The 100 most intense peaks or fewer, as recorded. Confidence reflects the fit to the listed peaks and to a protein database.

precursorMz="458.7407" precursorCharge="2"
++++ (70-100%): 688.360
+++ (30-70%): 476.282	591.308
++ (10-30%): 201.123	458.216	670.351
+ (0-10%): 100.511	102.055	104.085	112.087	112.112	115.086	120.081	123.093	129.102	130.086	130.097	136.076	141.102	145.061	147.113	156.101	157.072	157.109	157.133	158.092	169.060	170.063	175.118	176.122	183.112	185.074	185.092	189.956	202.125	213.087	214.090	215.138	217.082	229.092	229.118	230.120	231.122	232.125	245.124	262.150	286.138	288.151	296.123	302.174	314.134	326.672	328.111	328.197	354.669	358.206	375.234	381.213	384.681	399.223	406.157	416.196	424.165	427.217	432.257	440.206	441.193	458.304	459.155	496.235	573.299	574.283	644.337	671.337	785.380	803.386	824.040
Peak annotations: y1 = 175.12, y2 = 262.15, y3 = 375.23, y4 = 476.28, y5 = 591.31, y6 = 688.36, y7 = 803.39, b2 = 229.12, b4 = 441.19, y1-H2O = 157.11, y1-NH3 = 158.09, y2-NH3 = 245.12, y3-NH3 = 358.21, y5-H2O = 573.30, y5-NH3 = 574.28, y6-H2O = 670.35, y6-NH3 = 671.34, y7-H2O = 785.38, a2 = 201.12, int(DP-CO) = 185.09, int(DP) = 213.09, int(TI) = 215.14, int(DT) = 217.08, int(PDT-H2O) = 296.12, int(PDT) = 314.13, int(DPD) = 328.11, int(PDTI) = 427.22, immonium R-NH3 = 112.09, y1 isotope = 176.12, a2 isotope = 202.13, int(DP) isotope = 214.09, b2 isotope = 230.12
Putative peptide: LDPDTISR
Probability correct: 99%
Modified residues: none
Calculated mass: 915.4662 Da
Backbone bonds with an ion: 7 of 7
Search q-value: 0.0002
Measured neutral mass: 915.467 Da

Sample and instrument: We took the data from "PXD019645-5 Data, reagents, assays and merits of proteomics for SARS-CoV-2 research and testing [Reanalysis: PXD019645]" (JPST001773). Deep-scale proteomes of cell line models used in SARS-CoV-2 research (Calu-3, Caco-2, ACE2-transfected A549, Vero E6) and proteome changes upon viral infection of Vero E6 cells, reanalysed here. Protein cleavage by trypsin. Instrument for these spectra: Orbitrap Fusion Lumos.